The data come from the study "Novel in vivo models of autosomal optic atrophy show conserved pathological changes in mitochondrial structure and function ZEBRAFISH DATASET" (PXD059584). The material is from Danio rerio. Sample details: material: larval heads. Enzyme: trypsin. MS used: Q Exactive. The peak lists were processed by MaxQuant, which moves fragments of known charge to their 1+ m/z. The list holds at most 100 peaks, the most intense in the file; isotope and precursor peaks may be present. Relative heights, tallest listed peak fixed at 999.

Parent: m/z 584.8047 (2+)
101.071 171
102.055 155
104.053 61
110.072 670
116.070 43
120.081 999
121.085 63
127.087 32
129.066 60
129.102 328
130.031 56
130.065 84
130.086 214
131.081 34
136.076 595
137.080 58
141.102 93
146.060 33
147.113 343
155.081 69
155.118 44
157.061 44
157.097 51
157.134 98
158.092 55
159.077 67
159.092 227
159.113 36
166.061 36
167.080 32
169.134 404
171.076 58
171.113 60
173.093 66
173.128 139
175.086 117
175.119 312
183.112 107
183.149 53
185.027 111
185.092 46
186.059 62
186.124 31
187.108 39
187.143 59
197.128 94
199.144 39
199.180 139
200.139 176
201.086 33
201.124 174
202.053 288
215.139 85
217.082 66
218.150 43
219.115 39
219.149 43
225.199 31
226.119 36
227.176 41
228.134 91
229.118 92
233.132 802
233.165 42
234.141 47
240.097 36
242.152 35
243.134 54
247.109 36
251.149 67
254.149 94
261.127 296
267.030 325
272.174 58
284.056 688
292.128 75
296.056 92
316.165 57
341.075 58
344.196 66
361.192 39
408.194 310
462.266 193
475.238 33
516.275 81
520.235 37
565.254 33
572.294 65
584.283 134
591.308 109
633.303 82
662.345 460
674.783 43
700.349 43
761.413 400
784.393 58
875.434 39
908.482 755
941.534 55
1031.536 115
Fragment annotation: 175.119 y1 +R | 462.266 y4 +SSL | 591.308 y5 +E | 662.345 y6 +A | 761.413 y7 +V | 908.482 y8 +F | 261.127 b2 +M[Oxidation]I | 408.194 b3 +F | 158.092 y1-NH3 | 197.128 b2-CH4SO | 344.196 b3-CH4SO | 233.132 a2 | 102.055 E immonium | 104.053 M immonium | 120.081 F immonium | 121.085 F immonium 13C
Rank 1: M[Oxidation]IFVAESSLR - 99%
Chemical formula: C51H85N13O16S
Monoisotopic mass: 1167.5958 Da
Mass error: -0.8 ppm
Explained intensity: 37%
Cleavages seen: 6 of 9
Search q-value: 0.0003
Protein: Titin isoform X1 (ttn.2, A0AC58GHF7)
Residues: 31530-31539
Protein's organism: Danio rerio